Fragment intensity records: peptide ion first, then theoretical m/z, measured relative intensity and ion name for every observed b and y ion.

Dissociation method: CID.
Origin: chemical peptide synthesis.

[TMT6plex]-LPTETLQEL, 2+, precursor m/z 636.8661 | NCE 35
261.14=17 <y2>
343.25=25 <b1>
389.20=17 <y3>
440.31=8 <b2>
502.29=8 <y4>
541.35=8 <b3>
603.33=21 <y5>
670.40=33 <b4>
771.45=37 <b5>
833.43=4 <y7>
884.53=100 <b6>
930.48=17 <y8>
1012.59=79 <b7>
1141.63=4 <b8>

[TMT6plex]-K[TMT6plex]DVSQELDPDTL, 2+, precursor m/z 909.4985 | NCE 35
445.23=3 <y4>
573.33=7 <b6^2+>
587.43=2 <b1>
629.87=4 <b7^2+>
687.39=100 <b8^2+>
702.46=3 <b2>
735.91=1 <b9^2+>
793.43=20 <b10^2+>
801.52=1 <b3>
843.95=6 <b11^2+>
1016.61=2 <b5>
1145.66=2 <b6>
1258.74=4 <b7>
1373.77=14 <b8>

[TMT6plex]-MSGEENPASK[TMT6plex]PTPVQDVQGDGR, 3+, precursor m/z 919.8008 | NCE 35
347.17=1 <y3>
361.21=6 <b1>
404.19=4 <y4>
448.24=5 <b2>
505.26=2 <b3>
532.25=3 <y5>
586.29=2 <y11^2+>
631.32=56 <y6>
634.31=13 <b4>
634.82=5 <y12^2+>
745.39=85 <b10^2+>
746.34=20 <y7>
763.35=20 <b5>
793.92=4 <b11^2+>
813.44=13 <y13^2+>
844.44=34 <b12^2+>
856.96=17 <y14^2+>
874.40=8 <y8>
877.39=33 <b6>
892.48=28 <y15^2+>
941.01=25 <y16^2+>
942.50=11 <b14^2+>
973.47=3 <y9>
974.45=5 <b7>
998.03=19 <y17^2+>
1006.53=10 <b15^2+>
1045.48=11 <b8>
1062.55=10 <y18^2+>
1064.04=52 <b16^2+>
1070.52=28 <y10>
1113.58=11 <b17^2+>
1127.07=3 <y19^2+>
1132.51=7 <b9>
1155.58=7 <y20^2+>
1171.57=5 <y11>
1177.61=15 <b18^2+>
1199.10=20 <y21^2+>
1206.12=5 <b19^2+>
1263.63=100 <b20^2+>
1268.62=60 <y12>
1292.14=11 <b21^2+>
1489.77=6 <b10>
1625.88=1 <y13>
1687.87=2 <b12>
1712.91=2 <y14>

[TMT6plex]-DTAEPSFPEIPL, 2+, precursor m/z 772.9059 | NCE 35
229.15=16 <y2>
342.24=3 <y3>
345.20=3 <b1>
517.28=1 <b3>
568.33=56 <y5>
646.32=24 <b4>
715.40=6 <y6>
830.41=3 <b6>
899.49=16 <y8>
977.48=100 <b7>
1200.61=1 <y11>
1203.57=9 <b9>
1316.66=100 <b10>

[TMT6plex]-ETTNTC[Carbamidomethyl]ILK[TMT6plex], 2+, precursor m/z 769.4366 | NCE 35
359.21=57 <b1>
376.28=100 <y1>
432.26=9 <y5^2+>
460.26=32 <b2>
489.36=86 <y2>
561.31=25 <b3>
590.33=1 <y8^2+>
602.44=39 <y3>
675.35=48 <b4>
762.47=26 <y4>
776.40=14 <b5>
863.52=51 <y5>
936.43=56 <b6>
977.57=50 <y6>
1049.51=68 <b7>
1078.61=46 <y7>
1162.60=95 <b8>
1179.66=89 <y8>

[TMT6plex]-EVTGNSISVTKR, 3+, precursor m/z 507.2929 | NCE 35
175.12=19 <y1>
202.63=1 <y3^2+>
252.17=1 <y4^2+>
295.68=10 <y5^2+>
303.21=5 <y2>
352.23=12 <y6^2+>
359.21=5 <b1>
395.74=15 <y7^2+>
404.26=18 <y3>
452.76=10 <y8^2+>
458.28=25 <b2>
481.27=14 <y9^2+>
503.33=5 <y4>
531.80=3 <y10^2+>
559.33=22 <b3>
581.33=4 <y11^2+>
590.36=100 <y5>
616.35=16 <b4>
673.38=22 <b11^2+>
703.45=18 <y6>
730.39=19 <b5>
790.48=5 <y7>
817.43=29 <b6>
930.51=3 <b7>